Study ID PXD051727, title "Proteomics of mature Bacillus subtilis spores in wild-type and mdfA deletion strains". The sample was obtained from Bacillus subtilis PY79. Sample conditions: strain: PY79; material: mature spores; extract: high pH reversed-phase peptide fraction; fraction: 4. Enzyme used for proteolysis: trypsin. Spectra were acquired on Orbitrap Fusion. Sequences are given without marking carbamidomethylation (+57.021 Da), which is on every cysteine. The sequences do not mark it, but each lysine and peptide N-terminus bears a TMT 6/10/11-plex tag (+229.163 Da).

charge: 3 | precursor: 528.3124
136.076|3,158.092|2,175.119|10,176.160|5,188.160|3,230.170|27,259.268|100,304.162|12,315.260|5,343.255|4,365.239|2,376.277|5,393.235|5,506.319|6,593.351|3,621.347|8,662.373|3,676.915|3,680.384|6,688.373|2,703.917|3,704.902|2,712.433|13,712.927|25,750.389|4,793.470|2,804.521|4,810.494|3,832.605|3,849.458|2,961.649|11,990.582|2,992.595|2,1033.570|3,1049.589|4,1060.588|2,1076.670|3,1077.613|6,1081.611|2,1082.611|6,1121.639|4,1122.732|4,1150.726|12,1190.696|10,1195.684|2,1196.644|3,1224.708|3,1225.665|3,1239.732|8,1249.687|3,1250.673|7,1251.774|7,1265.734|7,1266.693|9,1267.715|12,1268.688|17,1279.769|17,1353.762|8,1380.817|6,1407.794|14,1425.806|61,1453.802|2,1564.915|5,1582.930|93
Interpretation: YLSSLKEER (prob. 0.99)
Modified residues: only the fixed ones
Calculated mass: 1581.9132 Da
Bonds covered: 8 of 8
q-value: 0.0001
Protein match: 6-phosphogluconate dehydrogenase, NAD(+)-dependent, decarboxylating (gntZ, P12013)
Species: Bacillus subtilis
Measured neutral mass: 1581.915 Da
Order not fixed by the main ion series: none
Marked peaks: imm. Y at 136.076 | y_1-NH3 at 158.092 | y_1 at 175.119 | whole tag at 230.170 | y_2 at 304.162 | a_1 at 365.239 | b_1 at 393.235 | b_2 at 506.319 | b_3 at 593.351 | b_4-H2O at 662.373 | b_4 at 680.384 | b_5 at 793.470 | y_6 at 990.582 | y_7-NH3 at 1060.588 | y_7 at 1077.613 | a_6 at 1122.732 | b_6 at 1150.726 | y_8 at 1190.696 | a_7 at 1251.774 | b_7 at 1279.769 | precursor at 1582.930